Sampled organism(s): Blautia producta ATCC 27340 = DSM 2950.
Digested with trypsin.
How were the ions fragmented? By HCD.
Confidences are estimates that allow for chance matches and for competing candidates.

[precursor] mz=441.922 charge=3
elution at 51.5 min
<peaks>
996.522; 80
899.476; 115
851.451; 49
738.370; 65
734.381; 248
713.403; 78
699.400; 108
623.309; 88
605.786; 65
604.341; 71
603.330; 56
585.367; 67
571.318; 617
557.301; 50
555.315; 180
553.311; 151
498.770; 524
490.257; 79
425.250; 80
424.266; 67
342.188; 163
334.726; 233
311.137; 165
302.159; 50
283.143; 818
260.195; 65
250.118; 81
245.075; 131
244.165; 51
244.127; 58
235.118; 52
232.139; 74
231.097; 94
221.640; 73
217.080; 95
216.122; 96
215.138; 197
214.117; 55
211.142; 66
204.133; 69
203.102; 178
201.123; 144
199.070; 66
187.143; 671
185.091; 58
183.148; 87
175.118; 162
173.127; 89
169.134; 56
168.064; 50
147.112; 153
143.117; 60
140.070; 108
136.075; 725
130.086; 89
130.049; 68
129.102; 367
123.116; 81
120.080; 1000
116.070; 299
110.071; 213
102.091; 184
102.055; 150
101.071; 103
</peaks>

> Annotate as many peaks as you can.
147.112 y1; 204.133 y2; 557.301 y5; 713.403 y6; 899.476 y7; 498.770 y8(2+); 555.315 y9(2+); 215.138 b2; 129.102 y1-H2O; 130.086 y1-NH3; 490.257 y8-NH3(2+); 187.143 a2; 101.071 immonium Q

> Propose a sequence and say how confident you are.
1) TILPWRPQQGK, 99%

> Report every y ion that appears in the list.
y1, y2, y5, y6, y7, y8 and y9.

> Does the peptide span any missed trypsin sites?
None were missed.

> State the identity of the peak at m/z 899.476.
The ion observed at m/z 899.476 is y7. It represents the last 7 residues (WRPQQGK), charge 1+.